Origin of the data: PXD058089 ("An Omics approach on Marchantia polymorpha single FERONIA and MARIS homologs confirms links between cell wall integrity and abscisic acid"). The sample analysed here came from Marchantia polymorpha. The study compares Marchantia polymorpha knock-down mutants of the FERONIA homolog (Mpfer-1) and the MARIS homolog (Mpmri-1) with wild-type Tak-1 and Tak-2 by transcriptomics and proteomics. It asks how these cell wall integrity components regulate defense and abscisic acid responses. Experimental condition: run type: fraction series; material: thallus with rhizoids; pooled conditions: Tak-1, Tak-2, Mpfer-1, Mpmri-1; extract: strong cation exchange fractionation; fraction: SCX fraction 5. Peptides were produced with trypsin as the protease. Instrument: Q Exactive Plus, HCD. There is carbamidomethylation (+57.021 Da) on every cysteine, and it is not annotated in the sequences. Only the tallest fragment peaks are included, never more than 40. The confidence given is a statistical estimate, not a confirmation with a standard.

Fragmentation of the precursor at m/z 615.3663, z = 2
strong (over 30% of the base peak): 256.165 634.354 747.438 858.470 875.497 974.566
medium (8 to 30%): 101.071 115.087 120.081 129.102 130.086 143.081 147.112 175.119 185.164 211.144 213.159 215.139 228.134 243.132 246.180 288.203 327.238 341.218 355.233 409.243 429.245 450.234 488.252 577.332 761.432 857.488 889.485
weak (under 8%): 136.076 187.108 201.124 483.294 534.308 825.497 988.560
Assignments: y1+ +K = 147.11, y2+ +V = 246.18, y3+ +Y = 409.24, y5+ +PA = 577.33, y6+ +G = 634.35, y7+ +L = 747.44, y8+ +Q = 875.50, y9+ +V = 974.57, b2+ +AA = 143.08, b3+ +L = 256.17, b4+ +V = 355.23, b5+ +Q = 483.29, y1-H2O+ = 129.10, y1-NH3+ = 130.09, y8-NH3+ = 858.47, a2+ = 115.09, a4+ = 327.24, internal LV-CO = 185.16, internal LV = 213.16, internal VQ = 228.13, internal LVQ = 341.22, imm. Q = 101.07, imm. Y = 136.08
Matches:
1. AALVQLGPAYVK, 99%
Modifications: none | Calculated monoisotopic mass: 1228.7180 Da | Error: +0.1 ppm | Share of listed intensity explained: 74% | Backbone bonds with an ion: 9 of 11 | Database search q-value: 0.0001 | Taxon: Marchantia polymorpha | Stretches of unproven order: P8-A9